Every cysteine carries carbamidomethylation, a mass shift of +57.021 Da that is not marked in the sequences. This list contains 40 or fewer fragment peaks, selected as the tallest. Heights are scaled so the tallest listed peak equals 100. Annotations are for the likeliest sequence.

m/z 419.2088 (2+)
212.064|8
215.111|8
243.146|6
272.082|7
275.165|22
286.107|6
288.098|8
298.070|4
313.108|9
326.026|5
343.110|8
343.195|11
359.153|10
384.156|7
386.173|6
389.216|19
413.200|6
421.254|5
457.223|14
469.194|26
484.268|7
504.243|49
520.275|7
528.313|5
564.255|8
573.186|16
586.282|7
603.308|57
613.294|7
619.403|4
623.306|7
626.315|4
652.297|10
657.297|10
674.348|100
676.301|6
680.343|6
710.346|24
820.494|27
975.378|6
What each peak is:
ion	m/z
y4	389.22
y5	504.24
y6-NH3	586.28
y6	603.31
y7	674.35
Possible identities:
1. YAVDNGAK: 99%
Modified residues: none | Formula: C36H56N10O13 | Calculated monoisotopic mass: 836.4028 Da | Precursor error: +0.3 ppm | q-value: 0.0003 | Order taken from the database: N5-K8

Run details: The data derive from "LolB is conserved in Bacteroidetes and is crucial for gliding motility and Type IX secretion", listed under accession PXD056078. The analysed material came from Flavobacterium johnsoniae. Digest: trypsin. Recorded on timsTOF Pro.